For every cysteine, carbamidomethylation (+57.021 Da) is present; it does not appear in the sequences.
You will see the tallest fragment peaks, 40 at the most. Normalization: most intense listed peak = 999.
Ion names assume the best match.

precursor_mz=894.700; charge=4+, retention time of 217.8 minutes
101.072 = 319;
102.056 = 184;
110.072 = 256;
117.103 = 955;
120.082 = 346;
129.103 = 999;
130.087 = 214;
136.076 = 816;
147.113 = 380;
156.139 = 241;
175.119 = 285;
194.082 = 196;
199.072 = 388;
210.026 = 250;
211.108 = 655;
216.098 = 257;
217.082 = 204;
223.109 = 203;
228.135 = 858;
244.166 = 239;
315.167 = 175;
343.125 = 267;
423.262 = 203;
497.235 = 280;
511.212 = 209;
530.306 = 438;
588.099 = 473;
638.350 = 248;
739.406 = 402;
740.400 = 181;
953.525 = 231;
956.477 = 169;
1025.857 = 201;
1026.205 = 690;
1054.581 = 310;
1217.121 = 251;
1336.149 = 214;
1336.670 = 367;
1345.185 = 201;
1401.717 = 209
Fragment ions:
* 147.113 = y1 +K
* 423.262 = y3 +YI
* 638.350 = y5 +SQ
* 739.406 = y6 +T
* 953.525 = y8 +TL
* 1054.581 = y9 +T
* 1345.185 = y22^2+
* 1401.717 = y23^2+ +I
* 228.135 = b2 +VQ
* 315.167 = b3 +S
* 129.103 = y1-H2O
* 130.087 = y1-NH3
* 1336.670 = y22-NH3^2+
* 211.108 = b2-NH3
* 199.072 = internal-SE-H2O
* 216.098 = internal-QS
* 217.082 = internal-SE
* 101.072 = immonium Q
* 102.056 = immonium E
* 110.072 = immonium H
* 136.076 = immonium Y
Best match: VQSGSESVIQ(+0.98)EYVDLRTHYSELTTLTSQYIK
P(correct): 90%
Modified residues: deamidation on Q10
Chemical formula: C157H247N39O56
Explained intensity: 56%
Backbone bonds with an ion: 10 of 30
Taxon: Homo sapiens
Order not fixed by the main ion series: V1-Q2, G4-V8, Q10-L22, T24-L25, S27-Q28, Y29-I30

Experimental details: Organism(s): Homo sapiens. The proteins had been digested by trypsin. The peptide ions were fragmented by HCD.